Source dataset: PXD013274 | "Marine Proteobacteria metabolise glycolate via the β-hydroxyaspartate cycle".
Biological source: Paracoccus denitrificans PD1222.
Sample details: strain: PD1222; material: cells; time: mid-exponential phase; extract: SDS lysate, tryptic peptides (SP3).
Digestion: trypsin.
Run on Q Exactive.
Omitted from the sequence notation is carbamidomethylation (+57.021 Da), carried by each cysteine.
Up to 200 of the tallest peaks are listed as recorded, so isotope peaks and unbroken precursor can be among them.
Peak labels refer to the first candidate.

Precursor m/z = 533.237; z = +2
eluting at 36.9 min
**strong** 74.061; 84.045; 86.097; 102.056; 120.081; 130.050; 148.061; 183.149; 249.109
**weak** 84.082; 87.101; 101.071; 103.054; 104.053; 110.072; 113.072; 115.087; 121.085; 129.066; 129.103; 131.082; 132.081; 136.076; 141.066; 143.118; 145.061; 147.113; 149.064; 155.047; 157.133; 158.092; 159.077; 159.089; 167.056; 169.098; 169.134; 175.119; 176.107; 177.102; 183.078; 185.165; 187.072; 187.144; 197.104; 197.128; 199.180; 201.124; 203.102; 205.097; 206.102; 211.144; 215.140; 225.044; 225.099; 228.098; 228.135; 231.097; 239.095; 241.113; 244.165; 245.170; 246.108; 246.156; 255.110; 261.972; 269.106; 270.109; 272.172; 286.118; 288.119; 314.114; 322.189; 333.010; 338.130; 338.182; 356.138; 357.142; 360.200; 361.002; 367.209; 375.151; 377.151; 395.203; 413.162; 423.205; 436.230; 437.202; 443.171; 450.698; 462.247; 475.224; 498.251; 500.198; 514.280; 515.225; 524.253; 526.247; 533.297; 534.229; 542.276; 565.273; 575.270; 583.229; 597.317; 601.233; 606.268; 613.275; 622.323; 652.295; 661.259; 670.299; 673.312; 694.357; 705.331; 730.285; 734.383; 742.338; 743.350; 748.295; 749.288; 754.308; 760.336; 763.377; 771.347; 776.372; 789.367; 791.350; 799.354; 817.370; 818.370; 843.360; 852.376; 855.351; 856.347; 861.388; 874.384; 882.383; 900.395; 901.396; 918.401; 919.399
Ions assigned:
- 74.061: immonium T
- 84.045: immonium E-H2O
- 86.097: immonium L/I
- 87.101: immonium L/I isotope
- 102.056: immonium E
- 104.053: immonium M
- 110.072: immonium H
- 120.081: immonium F
- 121.085: immonium F isotope
- 130.050: y1-H2O
- 131.082: int(GT-CO)
- 141.066: int(GT-H2O)
- 145.061: int(SG)
- 148.061: y1
- 149.064: y1 isotope
- 159.077: int(GT)
- 177.102: a2
- 197.104: int(SH-CO)
- 201.124: int(IS)
- 205.097: b2
- 206.102: b2 isotope
- 225.099: int(SH)
- 228.098: int(SGT-H2O)
- 231.097: y2-H2O
- 241.113: int(HM-CO)
- 246.108: int(SGT)
- 249.109: y2
- 269.106: int(HM)
- 270.109: int(HM) isotope
- 288.119: y3-H2O
- 338.130: int(SHM-H2O)
- 338.182: int(ISH)
- 356.138: int(SHM)
- 357.142: int(SHM) isotope
- 375.151: y4-H2O
- 377.151: int(MSGT)
- 395.203: int(GISH)
- 413.162: int(HMSG)
- 443.171: int(SHMS)
- 450.698: b9-H2O 2+
- 514.280: a5
- 524.253: b5-H2O
- 542.276: b5
- 661.259: y6
- 673.312: b6
- 730.285: y7-H2O
- 742.338: b7-H2O
- 748.295: y7
- 760.336: b7
- 789.367: a8
- 799.354: b8-H2O
- 817.370: b8
- 818.370: b8 isotope
- 843.360: y8-H2O
- 861.388: y8
- 900.395: b9-H2O
- 901.396: b9-H2O isotope
- 918.401: b9
- 919.399: b9 isotope
Peptide candidates:
  FGISHMSGTE (confidence 0.99)
Modifications: none; Formula: C45H68N12O16S; Explained intensity: 68%; Bond coverage: 8 of 9; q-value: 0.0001; From protein: Cytidine deaminase (Pden_2223, A1B471)